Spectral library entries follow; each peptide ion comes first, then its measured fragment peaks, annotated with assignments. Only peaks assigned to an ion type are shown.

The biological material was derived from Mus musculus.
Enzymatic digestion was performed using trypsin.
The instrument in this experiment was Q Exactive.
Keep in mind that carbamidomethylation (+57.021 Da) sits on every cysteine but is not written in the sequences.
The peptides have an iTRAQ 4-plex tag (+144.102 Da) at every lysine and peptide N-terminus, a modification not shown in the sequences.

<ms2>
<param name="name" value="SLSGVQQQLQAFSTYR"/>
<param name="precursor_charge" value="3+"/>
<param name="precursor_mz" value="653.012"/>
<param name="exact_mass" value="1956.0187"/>
<MZ>101.071 120.081 136.076 145.108 158.092 175.119 432.258 471.268 489.279 526.261 560.355 588.348 673.332 716.405 744.368 844.467 855.398 872.427 972.524 985.511</MZ>
<h>27.1 37.0 47.0 80.7 20.7 100.0 12.8 20.5 84.7 18.7 15.8 70.5 31.1 40.2 43.8 14.5 12.1 58.7 12.6 31.1</h>
<annotation>"imm. Q" "imm. F" "imm. Y" "tag ion" "y1-NH3" "y1" "b3" "b4-H2O" "b4" "y4" "a5" "b5" "y5" "b6" "y6" "b7" "y7-NH3" "y7" "b8" "y8"</annotation>
</ms2>
ID confidence: 99%

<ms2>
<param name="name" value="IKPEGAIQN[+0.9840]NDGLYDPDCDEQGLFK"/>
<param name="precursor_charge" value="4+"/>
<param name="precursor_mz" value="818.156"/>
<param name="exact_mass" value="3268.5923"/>
<MZ>101.071 120.081 133.043 136.076 145.108 185.092 213.087 230.077 258.192 276.065 291.214 328.114 355.160 373.117 405.108 407.256 438.283 442.776 488.145 499.320 530.391 551.368 563.349 608.390 617.187 620.862 719.428 735.395 736.452 756.490 763.906 813.507 847.482 865.494 884.546 969.634 980.512 997.630 1125.691 1140.549</MZ>
<h>10.3 24.4 10.8 52.4 33.0 19.8 35.2 7.3 9.1 10.8 100.0 8.9 6.7 12.7 9.2 11.2 74.9 34.7 24.0 16.9 44.9 16.7 28.3 52.0 7.6 12.6 14.2 10.5 12.7 11.6 17.5 9.1 7.7 7.5 52.3 6.7 9.3 41.8 20.9 10.6</h>
<annotation>"imm. Q" "imm. F" "imm. C(cam)" "imm. Y" "tag ion" "int(DP-CO)" "int(DP)" "int(N[+0.9840]N)" "b1" "int(DC)" "y1" "int(DPD)" "int(PEGA)" "int(PDC)" "int(CDE)" "b5++" "y2" "b6++" "int(DPDC)" "b7++" "b2" "y3" "b8++" "y4" "int(PDCDE)" "b9++" "y5-NH3" "b11++" "y5" "b4" "b12++" "b5" "y6-H2O" "y6" "b6" "a7" "y7" "b7" "b8" "y8"</annotation>
</ms2>
ID confidence: 85%
Other possibilities: IKPEGAIQNN[+0.9840]DGLYDPDCDEQGLFK [10%]